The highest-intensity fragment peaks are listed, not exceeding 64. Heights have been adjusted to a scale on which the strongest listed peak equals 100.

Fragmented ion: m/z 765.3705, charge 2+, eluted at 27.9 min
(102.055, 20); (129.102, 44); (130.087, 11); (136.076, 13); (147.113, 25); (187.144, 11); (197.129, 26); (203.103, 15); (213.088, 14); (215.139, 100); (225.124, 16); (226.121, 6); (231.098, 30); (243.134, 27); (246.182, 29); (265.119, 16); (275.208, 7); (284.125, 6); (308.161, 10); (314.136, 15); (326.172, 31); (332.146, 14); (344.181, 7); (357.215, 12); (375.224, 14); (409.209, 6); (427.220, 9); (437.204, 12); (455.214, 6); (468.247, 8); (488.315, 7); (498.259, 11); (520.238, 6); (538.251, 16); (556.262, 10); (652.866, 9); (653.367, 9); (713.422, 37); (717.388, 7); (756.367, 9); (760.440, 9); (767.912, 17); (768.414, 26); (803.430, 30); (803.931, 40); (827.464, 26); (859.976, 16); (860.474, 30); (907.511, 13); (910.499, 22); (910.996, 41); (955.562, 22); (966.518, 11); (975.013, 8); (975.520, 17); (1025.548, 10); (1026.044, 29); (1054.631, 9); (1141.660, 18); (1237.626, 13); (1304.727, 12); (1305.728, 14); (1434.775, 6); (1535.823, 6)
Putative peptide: EYSNEFGEWIKK 90%
Matched intensity: 16% | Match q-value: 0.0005 | Order not shown by the fragments: E1-Y2, S3-E5, G7-I10
Matched peaks: a1 102.055; y1-H2O 129.102; y1-NH3 130.087; Imm-Y 136.076; y1 147.113; a2 265.119; y2 275.208; prec-H2O(2+) 756.367; y6 760.440; y7 907.511; y10 1237.626
Likely co-fragmented peptide: ELTETLATEYSVKNPQIEVK, charge 3, m/z 764.74; its peaks: b2 243.134; y2 246.182; b3 344.181; y3 375.224; y6 713.422; y7 827.464; y8 955.562; y9 1054.631; y10 1141.660; y11 1304.727

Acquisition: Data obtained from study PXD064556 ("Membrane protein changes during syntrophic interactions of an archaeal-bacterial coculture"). The study covers Nitratidesulfovibrio vulgaris str. Hildenborough and Methanococcus maripaludis S2. Protease used: trypsin. MS instrument: Orbitrap Exploris 480 | fragmentation: HCD.